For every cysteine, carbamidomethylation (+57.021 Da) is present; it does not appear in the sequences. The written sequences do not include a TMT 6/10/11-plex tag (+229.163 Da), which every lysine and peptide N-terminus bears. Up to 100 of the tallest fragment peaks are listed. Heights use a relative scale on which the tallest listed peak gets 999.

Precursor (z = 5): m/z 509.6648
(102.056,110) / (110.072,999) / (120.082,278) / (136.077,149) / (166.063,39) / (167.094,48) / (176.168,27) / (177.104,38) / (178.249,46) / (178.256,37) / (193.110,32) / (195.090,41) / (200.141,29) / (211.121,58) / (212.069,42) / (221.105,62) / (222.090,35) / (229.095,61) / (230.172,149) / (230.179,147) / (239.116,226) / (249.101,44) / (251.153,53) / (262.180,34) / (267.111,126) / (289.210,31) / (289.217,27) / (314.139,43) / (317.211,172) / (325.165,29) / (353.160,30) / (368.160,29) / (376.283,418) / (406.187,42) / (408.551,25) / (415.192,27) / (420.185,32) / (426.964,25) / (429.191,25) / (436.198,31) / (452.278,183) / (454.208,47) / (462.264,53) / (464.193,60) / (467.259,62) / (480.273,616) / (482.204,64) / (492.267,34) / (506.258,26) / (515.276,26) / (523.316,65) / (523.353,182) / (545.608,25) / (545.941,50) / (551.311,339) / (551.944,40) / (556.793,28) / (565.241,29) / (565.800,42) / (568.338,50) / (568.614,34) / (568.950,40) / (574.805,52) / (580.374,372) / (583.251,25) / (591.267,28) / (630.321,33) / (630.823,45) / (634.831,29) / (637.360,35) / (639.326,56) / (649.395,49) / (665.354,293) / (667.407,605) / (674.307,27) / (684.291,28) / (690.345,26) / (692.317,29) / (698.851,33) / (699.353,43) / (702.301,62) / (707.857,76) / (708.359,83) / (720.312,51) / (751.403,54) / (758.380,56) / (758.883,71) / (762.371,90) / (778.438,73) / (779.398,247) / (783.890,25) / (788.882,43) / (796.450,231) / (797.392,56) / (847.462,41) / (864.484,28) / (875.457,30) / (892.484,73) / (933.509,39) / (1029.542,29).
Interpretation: SYANNIHTHEGGTHESGFK (prob. 0.99)
Precursor error: +12.4 ppm | Matched intensity: 81% | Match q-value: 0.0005 | Protein's organism: Desulfitobacterium hafniense | Measured neutral mass: 2543.288 Da | Stretches of unproven order: G11-T13
Identified fragments: immonium H (110.072); b2 (480.273); y4 (667.407); y1 (376.283); y3 (580.374); b3 (551.311); b4 (665.354); immonium F (120.082); b5 (779.398); y5 (796.450); int(HT) (239.116); a2 (452.278); y2 (523.353); b1 (317.211); whole tag (230.172); immonium Y (136.077); int(HE) (267.111); immonium E (102.056); b5-NH3 (762.371); y11++ isotope (708.359); y11++ (707.857); y5-H2O (778.438); b6 (892.484); y12++ isotope (758.883); a3 (523.316); int(HT-H2O) (221.105); y6++ (467.259); int(NN) (229.095); int(HT-CO) (211.121); b13-H2O++ (797.392); y10++ (639.326); y12++ (758.380); a5 (751.403); b2-H2O (462.264); int(IH) (251.153); y9++ (574.805); y4-H2O (649.395); y10-NH3++ (630.823); int(HE-H2O) (249.101); y11-NH3++ (699.353); b8++ (565.800); y6 (933.509); a4 (637.360); y2++ (262.180); y10-H2O++ (630.321); b10++ (698.851); a1 (289.210); b6-NH3 (875.457); int(GGTH) (353.160); b7 (1029.542); int(THE) (368.160); a6 (864.484); b8-H2O++ (556.793); b10-NH3++ (690.345); b7++ (515.276); parent-NH3^5 (506.258)

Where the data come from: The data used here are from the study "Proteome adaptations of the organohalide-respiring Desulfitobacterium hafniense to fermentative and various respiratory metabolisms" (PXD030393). The biological material was derived from Desulfitobacterium hafniense DCB-2. Sample details: strain: DCB-2; material: cells; extract: OFF-Gel peptide fraction; fraction: 08. Digestion enzyme: trypsin. Run on Orbitrap Fusion Lumos, fragmented with HCD.